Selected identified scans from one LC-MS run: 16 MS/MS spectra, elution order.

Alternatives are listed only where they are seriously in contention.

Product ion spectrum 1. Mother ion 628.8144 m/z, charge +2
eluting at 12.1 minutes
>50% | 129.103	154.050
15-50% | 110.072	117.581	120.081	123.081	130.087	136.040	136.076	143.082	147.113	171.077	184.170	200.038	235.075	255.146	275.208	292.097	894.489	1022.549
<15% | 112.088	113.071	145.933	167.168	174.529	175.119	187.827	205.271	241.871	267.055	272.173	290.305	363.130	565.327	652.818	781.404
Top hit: SM(+15.99)GALEETFKK
How sure: very strong, 99%
Mods: oxidation on M2
Matched peaks:
147.113 y1
275.208 y2
781.404 y6
894.489 y7
1022.549 y9
235.075 b2
292.097 b3
363.130 b4
129.103 y1-H2O
130.087 y1-NH3
171.077 b2-CH4SO
120.081 F immonium

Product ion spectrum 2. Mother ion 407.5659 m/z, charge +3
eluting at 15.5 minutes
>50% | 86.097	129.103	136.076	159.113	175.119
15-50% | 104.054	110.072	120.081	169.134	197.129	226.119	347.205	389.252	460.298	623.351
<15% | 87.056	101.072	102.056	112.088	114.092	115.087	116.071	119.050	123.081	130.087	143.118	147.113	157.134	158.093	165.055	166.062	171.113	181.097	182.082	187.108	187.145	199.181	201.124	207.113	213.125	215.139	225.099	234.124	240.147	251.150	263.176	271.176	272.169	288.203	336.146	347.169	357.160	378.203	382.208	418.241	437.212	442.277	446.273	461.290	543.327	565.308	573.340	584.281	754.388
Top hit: LKPQMYATIR
How sure: very strong, 99%
Mods: none
Matched peaks:
175.119 y1
288.203 y2
389.252 y3
623.351 y5
754.388 y6
158.093 y1-NH3
271.176 y2-NH3
442.277 y4-H2O
357.160 int PQM
86.097 L/I immonium
101.072 Q immonium
104.054 M immonium
112.088 R-NH3 immonium
136.076 Y immonium

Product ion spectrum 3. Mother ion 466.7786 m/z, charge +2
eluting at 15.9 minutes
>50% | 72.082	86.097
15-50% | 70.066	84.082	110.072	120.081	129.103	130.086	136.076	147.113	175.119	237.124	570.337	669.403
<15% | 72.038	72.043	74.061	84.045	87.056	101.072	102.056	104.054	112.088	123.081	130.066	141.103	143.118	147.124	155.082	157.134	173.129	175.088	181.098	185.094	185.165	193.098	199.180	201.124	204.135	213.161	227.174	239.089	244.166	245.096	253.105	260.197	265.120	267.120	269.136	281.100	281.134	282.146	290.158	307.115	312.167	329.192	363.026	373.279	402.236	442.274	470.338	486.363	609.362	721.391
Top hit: M(+15.99)PTTILLK
How sure: very strong, 98%
Mods: oxidation on M1
Matched peaks:
147.113 y1
260.197 y2
373.279 y3
486.363 y4
245.096 b2
129.103 y1-H2O
130.086 y1-NH3
181.098 b2-CH4SO
282.146 b3-CH4SO
609.362 b6-CH4SO
70.066 P immonium
74.061 T immonium
84.082 K-NH3 immonium
86.097 L/I immonium
104.054 M immonium

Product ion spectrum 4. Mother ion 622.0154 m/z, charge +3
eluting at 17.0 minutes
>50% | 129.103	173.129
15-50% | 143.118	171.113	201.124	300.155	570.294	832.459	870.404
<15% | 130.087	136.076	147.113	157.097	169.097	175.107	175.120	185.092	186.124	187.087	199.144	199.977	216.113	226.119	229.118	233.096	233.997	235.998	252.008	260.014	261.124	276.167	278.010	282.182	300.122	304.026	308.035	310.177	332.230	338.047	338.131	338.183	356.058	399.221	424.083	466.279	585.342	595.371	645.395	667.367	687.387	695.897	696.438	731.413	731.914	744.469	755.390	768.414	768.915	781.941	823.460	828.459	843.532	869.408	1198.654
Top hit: TVTTATLSGVRPVDRYK
How sure: strong, 90%
Mods: none
Matched peaks:
147.113 y1
310.177 y2
466.279 y3
695.897 y12++
731.413 y13++
781.941 y14++
832.459 y15++
201.124 b2
129.103 y1-H2O
130.087 y1-NH3
687.387 y12-NH3++
823.460 y15-H2O++
173.129 a2
136.076 Y immonium
731.914 y13++ 13C

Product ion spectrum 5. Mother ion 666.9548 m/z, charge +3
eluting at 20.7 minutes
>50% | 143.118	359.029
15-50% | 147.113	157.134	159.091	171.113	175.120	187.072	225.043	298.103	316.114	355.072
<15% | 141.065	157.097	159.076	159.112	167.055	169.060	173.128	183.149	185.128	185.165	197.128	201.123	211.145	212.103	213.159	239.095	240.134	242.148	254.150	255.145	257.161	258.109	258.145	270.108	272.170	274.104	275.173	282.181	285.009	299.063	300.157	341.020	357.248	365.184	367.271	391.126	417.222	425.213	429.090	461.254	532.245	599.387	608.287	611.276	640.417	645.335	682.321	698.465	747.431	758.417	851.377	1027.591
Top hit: AVEGEISADM(+15.99)ENEM(+15.99)WQK
How sure: strong, 90%
Mods: oxidation on M10 and oxidation on M14
Matched peaks:
147.113 y1
275.173 y2
461.254 y3
608.287 y4
851.377 y6
171.113 b2
300.157 b3
257.161 y2-H2O
258.145 y2-NH3
143.118 a2
274.104 int SAD
298.103 int EGE-H2O
316.114 int EGE
159.091 W immonium
Likely co-fragmented peptide: AIYKRPEDGIVLIDQNR (3+), giving y1 175.120, b2 185.128, y3 417.222, y5 645.335, y6 758.417, y9 1027.591

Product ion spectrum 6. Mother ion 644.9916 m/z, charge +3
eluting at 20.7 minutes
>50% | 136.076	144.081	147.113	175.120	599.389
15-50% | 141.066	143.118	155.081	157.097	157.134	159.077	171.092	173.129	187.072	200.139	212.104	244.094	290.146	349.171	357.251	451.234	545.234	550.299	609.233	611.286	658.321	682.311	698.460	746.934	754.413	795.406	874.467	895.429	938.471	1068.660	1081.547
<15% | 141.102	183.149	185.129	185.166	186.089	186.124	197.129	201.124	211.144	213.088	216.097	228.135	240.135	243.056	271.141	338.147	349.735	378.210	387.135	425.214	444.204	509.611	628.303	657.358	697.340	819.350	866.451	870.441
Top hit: HEAIVM(+15.99)QAVSATGQLM(+15.99)SK
How sure: strong, 90%
Mods: oxidation on M6 and oxidation on M16
Matched peaks:
147.113 y1
938.471 y9
338.147 b3
451.234 b4
550.299 b5
697.340 b6
349.171 b6++
874.467 y9-CH4SO
Likely co-fragmented peptide: GVNVQRPDLTVPPDQAVK (3+), giving b2 157.097, b3 271.141, y6 657.358, y7 754.413, b8 866.451

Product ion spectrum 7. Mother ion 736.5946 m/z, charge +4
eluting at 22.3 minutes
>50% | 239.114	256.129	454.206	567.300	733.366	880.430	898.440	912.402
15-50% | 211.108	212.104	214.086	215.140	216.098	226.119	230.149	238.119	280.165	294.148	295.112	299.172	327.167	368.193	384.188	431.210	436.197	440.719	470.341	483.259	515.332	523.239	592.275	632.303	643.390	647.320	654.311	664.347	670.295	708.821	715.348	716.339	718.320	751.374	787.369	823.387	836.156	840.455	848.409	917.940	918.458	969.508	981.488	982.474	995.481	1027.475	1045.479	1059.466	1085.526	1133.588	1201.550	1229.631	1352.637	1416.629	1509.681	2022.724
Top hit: THTNPLSFM(+15.99)PSAAGVGSAAAFGHSAEHM(+15.99)K
How sure: strong, 90%
Mods: oxidation on M9 and oxidation on M28
Matched peaks:
294.148 y2
431.210 y3
718.320 y6
912.402 y8
1059.466 y9
1201.550 y11
1416.629 y14
708.821 y14++
239.114 b2
454.206 b4
664.347 b6
751.374 b7
898.440 b8
1045.479 b9
523.239 b9++
230.149 y2-CH4SO
592.275 y11-H2O++
1352.637 y14-CH4SO
436.197 b4-H2O
647.320 b6-NH3
733.366 b7-H2O
880.430 b8-H2O
440.719 b8-H2O++
1027.475 b9-H2O
212.104 int NP
216.098 int TN
238.119 int PSA-H2O
256.129 int PSA
295.112 int FM(+15.99)
299.172 int AAGV
327.167 int PSAA
384.188 int PSAAG
483.259 int PSAAGV

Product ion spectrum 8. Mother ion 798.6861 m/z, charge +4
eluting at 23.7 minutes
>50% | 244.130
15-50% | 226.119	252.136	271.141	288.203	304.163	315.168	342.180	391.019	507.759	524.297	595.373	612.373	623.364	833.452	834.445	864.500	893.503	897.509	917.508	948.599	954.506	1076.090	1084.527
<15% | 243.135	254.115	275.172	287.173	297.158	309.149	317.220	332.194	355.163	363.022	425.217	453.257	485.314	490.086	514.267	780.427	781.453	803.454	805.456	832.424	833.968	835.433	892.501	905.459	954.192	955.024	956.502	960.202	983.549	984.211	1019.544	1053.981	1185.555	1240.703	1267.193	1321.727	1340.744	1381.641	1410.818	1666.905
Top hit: TAAAQAAQSLKIEDKGAQADQFPRPLPAVAK
How sure: strong, 90%
Mods: none
Matched peaks:
317.220 y3
485.314 y5
948.599 y9
612.373 y11++
833.452 y16++
897.509 y17++
955.024 y18++
1019.544 y19++
1076.090 y20++
893.503 y25+++
983.549 y28+++
244.130 b3
315.168 b4
514.267 b6
1321.727 y12-NH3
226.119 b3-H2O
297.158 b4-H2O
425.217 b5-H2O
287.173 a4
271.141 int AAQ
342.180 int AAAQ

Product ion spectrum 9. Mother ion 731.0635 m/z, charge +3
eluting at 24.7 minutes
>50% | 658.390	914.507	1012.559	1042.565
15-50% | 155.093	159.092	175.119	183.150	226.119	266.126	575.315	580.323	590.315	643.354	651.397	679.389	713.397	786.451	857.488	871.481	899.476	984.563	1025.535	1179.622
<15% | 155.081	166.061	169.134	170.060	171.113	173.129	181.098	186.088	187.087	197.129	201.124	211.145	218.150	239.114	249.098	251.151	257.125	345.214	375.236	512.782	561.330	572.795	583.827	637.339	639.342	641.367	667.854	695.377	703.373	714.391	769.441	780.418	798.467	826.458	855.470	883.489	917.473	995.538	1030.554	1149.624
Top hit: QDRVLTWLHQGAQPSVTVR
How sure: very strong, 99%
Mods: none
Matched peaks:
175.119 y1
375.236 y3
658.390 y6
786.451 y7
857.488 y8
914.507 y9
1042.565 y10
1179.622 y11
590.315 y11++
713.397 b6
899.476 b7
1012.559 b8
1149.624 b9
575.315 b9++
639.342 b10++
667.854 b11++
703.373 b12++
641.367 y6-NH3
1025.535 y10-NH3
512.782 y10-H2O++
995.538 b8-NH3
871.481 a7
984.563 a8
173.129 int VT-CO
186.088 int QG
201.124 int VT
226.119 int QP
251.151 int LH
257.125 int QGA
266.126 int HQ
159.092 W immonium

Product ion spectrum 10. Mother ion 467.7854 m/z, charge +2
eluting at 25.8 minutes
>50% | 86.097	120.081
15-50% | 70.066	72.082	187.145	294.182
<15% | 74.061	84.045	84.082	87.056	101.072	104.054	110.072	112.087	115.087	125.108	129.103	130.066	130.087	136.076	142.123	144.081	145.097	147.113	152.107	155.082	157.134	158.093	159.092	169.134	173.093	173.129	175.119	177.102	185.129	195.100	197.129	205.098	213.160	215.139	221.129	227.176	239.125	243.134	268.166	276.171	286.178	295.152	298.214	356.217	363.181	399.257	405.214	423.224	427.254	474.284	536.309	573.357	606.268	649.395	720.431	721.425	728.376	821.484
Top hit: LTALLEFK
How sure: very strong, 99%
Mods: none
Matched peaks:
147.113 y1
294.182 y2
423.224 y3
536.309 y4
649.395 y5
720.431 y6
821.484 y7
215.139 b2
286.178 b3
399.257 b4
129.103 y1-H2O
130.087 y1-NH3
276.171 y2-H2O
405.214 y3-H2O
197.129 b2-H2O
268.166 b3-H2O
187.145 a2
145.097 int TA-CO
155.082 int TA-H2O
157.134 int AL-CO
173.093 int TA
185.129 int AL
227.176 int LL
243.134 int LE
298.214 int ALL
356.217 int LLE
427.254 int ALLE
74.061 T immonium
84.045 E-H2O immonium
84.082 K-NH3 immonium
86.097 L/I immonium
120.081 F immonium

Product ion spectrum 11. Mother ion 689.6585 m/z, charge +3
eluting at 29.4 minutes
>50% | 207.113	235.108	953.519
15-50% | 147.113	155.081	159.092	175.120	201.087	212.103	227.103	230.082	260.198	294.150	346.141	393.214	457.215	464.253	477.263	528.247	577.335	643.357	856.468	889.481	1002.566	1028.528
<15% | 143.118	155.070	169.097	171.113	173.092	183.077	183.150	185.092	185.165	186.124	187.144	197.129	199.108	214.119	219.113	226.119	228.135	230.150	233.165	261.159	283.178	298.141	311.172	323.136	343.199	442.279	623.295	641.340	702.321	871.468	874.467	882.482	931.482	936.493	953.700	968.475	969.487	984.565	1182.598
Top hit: YAVDNKMNVDEFLAYM(+15.99)K
How sure: strong, 90%
Mods: oxidation on M16
Matched peaks:
147.113 y1
294.150 y2
457.215 y3
528.247 y4
641.340 y5
623.295 y10++
235.108 b2
230.150 y2-CH4SO
393.214 y3-CH4SO
464.253 y4-CH4SO
577.335 y5-CH4SO
968.475 y8-CH4SO
207.113 a2

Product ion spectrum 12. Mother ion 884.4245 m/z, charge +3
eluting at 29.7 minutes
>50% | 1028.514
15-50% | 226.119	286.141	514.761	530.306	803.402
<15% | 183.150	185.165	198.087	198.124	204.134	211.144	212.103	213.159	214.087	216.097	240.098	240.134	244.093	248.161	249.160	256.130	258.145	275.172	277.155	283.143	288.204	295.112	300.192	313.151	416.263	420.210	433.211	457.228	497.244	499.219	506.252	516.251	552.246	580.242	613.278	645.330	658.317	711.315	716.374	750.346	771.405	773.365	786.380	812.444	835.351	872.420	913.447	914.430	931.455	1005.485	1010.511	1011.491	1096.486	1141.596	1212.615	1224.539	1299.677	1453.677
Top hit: DGIFM(+15.99)SWKDQQSALPQSADNQLR
How sure: very strong, 99%
Mods: oxidation on M5
Matched peaks:
288.204 y2
416.263 y3
530.306 y4
645.330 y5
716.374 y6
803.402 y7
931.455 y8
1028.514 y9
514.761 y9++
1141.596 y10
1212.615 y11
1299.677 y12
286.141 b3
433.211 b4
580.242 b5
1096.486 b9
1224.539 b10
786.380 y7-NH3
913.447 y8-H2O
914.430 y8-NH3
457.228 y8-H2O++
1010.511 y9-H2O
1011.491 y9-NH3
506.252 y9-NH3++
516.251 b5-CH4SO
835.351 b7-H2O
711.315 b12-H2O++
258.145 a3
552.246 a5
183.150 int LP-CO
198.087 int QS-H2O
198.124 int PQ-CO
211.144 int LP
216.097 int QS
226.119 int PQ
244.093 int DQ
295.112 int FM(+15.99)
313.151 int PQS
499.219 int PQSAD

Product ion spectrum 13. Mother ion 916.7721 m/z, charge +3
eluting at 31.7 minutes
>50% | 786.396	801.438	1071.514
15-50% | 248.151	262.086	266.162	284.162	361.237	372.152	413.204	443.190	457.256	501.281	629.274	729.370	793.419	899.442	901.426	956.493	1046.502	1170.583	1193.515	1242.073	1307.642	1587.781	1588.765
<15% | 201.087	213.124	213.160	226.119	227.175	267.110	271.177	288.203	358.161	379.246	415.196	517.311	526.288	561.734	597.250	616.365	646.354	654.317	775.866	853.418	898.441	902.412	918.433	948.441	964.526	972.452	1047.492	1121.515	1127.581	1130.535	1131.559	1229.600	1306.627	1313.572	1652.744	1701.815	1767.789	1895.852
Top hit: HKLEDMVKDSEEHVDYFETQLR
How sure: very strong, 99%
Mods: none
Matched peaks:
288.203 y2
517.311 y4
646.354 y5
793.419 y6
956.493 y7
1071.514 y8
1170.583 y9
1307.642 y10
654.317 y10++
1652.744 y13
1767.789 y14
948.441 y15++
1242.073 y20++
266.162 b2
379.246 b3
853.418 b7
271.177 y2-NH3
248.151 b2-H2O
361.237 b3-H2O
358.161 int LED
Likely co-fragmented peptide: SGTRPGFGSAQIFGGSNQTINPSFEYGGTIGEKFR (4+), giving y9 964.526, b11 1046.502, y10 1127.581, y14 1587.781

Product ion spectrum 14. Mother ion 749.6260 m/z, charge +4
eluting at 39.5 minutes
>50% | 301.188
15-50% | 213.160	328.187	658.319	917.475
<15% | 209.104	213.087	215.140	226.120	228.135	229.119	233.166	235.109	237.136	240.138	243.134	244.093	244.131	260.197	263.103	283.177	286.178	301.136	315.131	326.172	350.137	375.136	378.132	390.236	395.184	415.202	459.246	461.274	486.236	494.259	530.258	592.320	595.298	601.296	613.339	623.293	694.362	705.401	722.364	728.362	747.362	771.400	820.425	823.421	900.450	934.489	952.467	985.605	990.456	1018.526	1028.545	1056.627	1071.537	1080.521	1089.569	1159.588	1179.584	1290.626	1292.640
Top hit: VIDIWAHVTEQVANEMMKELGAGGDPGK
How sure: strong, 90%
Mods: none
Matched peaks:
301.188 y3
530.258 y6
601.296 y7
658.319 y8
771.400 y9
900.450 y10
1028.545 y11
1159.588 y12
1290.626 y13
213.160 b2
328.187 b3
283.177 y3-H2O
209.104 int AH
213.087 int DP
215.140 int EL-CO
228.135 int QV
229.119 int ID
237.136 int HV
243.134 int EL
244.093 int NE
315.131 int ANE
375.136 int NEM
395.184 int WAH
415.202 int DIW
486.236 int DIWA

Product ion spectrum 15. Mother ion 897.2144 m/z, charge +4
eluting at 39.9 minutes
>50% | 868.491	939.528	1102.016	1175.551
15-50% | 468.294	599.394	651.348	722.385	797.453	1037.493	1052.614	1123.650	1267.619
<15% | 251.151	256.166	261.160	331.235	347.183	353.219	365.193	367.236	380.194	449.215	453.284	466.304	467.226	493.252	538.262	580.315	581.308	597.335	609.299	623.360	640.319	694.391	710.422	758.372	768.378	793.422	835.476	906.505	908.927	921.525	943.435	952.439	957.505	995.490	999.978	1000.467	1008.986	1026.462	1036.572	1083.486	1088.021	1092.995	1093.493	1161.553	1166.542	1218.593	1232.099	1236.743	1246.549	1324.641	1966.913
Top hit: HVQQFQEEGYLRWDSLGEFLALAASLEHLAK
How sure: very strong, 99%
Mods: none
Matched peaks:
331.235 y3
468.294 y4
597.335 y5
710.422 y6
797.453 y7
868.491 y8
939.528 y9
1052.614 y10
1123.650 y11
1236.743 y12
365.193 b3
493.252 b4
640.319 b5
768.378 b6
449.215 b7++
1026.462 b8
1083.486 b9
1246.549 b10
758.372 b12++
908.927 b14++
952.439 b15++
1008.986 b16++
1037.493 b17++
1102.016 b18++
1175.551 b19++
1232.099 b20++
1267.619 b21++
580.315 y5-NH3
921.525 y9-H2O
347.183 b3-H2O
943.435 b15-H2O++
999.978 b16-H2O++
1000.467 b16-NH3++
1093.493 b18-NH3++
1166.542 b19-H2O++
251.151 int HL
256.166 int ALA
261.160 int FL
380.194 int LEH
467.226 int SLEH

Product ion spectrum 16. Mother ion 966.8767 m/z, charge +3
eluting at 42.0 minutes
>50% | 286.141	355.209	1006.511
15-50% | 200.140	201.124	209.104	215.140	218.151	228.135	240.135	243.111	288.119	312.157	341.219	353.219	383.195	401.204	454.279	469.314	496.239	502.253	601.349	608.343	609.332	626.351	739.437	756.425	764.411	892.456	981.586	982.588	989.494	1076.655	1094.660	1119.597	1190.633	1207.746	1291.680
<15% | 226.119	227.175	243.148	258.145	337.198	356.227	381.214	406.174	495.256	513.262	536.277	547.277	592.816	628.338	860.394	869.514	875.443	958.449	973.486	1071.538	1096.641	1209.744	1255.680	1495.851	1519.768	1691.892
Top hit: EGVINLLNKILTADLTAINQYFVHAK
How sure: very strong, 99%
Mods: none
Matched peaks:
218.151 y2
355.209 y3
454.279 y4
601.349 y5
764.411 y6
1006.511 y8
1119.597 y9
1190.633 y10
1291.680 y11
1691.892 y15
286.141 b3
513.262 b5
626.351 b6
739.437 b7
981.586 b9
1094.660 b10
1207.746 b11
200.140 y2-H2O
201.124 y2-NH3
337.198 y3-H2O
875.443 y7-NH3
989.494 y8-NH3
381.214 b4-H2O
495.256 b5-H2O
496.239 b5-NH3
608.343 b6-H2O
609.332 b6-NH3
1076.655 b10-H2O
258.145 a3
209.104 int HA
215.140 int LT
227.175 int LL
228.135 int IN
243.111 int NQ
243.148 int NK
288.119 int TAD
341.219 int INL
356.227 int LNK
401.204 int LTAD
406.174 int NQY
469.314 int LLNK
982.588 b9 13C

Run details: Origin (species): Nitrospira moscoviensis. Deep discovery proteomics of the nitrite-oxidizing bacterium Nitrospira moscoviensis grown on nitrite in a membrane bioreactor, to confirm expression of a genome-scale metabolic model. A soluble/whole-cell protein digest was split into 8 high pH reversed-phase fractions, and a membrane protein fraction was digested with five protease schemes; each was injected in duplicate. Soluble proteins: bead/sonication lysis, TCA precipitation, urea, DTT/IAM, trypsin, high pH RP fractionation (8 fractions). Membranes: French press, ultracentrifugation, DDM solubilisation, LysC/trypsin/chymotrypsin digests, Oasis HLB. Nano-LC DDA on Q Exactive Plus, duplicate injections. Recorded for this sample: strain: M-1; genome: NZ_CP011801.1; material: cells; medium: NOB mineral salts medium with nitrite; setting: membrane bioreactor, steady state; extract: membrane protein fraction (DDM solubilised). Cleavage enzyme: trypsin.